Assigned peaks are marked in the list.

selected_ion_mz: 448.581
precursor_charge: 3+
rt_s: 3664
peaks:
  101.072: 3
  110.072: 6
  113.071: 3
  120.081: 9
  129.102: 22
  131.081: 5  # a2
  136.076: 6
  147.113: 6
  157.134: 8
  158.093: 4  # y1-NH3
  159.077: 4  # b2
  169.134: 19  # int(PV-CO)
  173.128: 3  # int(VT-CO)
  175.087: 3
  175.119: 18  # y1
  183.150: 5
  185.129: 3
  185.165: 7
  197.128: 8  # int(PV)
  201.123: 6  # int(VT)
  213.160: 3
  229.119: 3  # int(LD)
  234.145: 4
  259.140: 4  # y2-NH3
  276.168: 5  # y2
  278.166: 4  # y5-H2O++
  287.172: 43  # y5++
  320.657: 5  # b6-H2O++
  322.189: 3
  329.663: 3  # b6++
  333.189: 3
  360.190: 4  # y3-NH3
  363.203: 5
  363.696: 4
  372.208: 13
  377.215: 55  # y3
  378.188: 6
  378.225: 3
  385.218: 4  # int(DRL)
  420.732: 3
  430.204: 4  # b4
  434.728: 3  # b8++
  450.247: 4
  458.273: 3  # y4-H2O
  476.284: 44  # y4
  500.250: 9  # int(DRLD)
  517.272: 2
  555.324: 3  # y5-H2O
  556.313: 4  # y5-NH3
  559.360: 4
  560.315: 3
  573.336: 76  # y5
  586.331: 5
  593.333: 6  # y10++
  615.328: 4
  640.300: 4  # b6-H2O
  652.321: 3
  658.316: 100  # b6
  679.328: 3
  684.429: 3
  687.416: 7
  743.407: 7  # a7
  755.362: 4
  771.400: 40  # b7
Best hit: GTDRLDLPVTTR - near certain, 99%
PTMs: none; Calculated monoisotopic mass: 1342.7205 Da; Intensity explained: 75%; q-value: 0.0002; Source protein: Rho guanine nucleotide exchange factor 2 (ARHGEF2, Q92974); Residues: 905-916

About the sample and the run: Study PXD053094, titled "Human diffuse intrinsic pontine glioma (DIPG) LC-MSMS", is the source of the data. The sample comes from Homo sapiens. Conditions of this sample: material: anti-Flag immunoprecipitate from whole-cell lysate; extract: Flag affinity pull-down, SDS-PAGE gel bands. The protease here was trypsin. MS instrument: Q Exactive HF | fragmentation: HCD.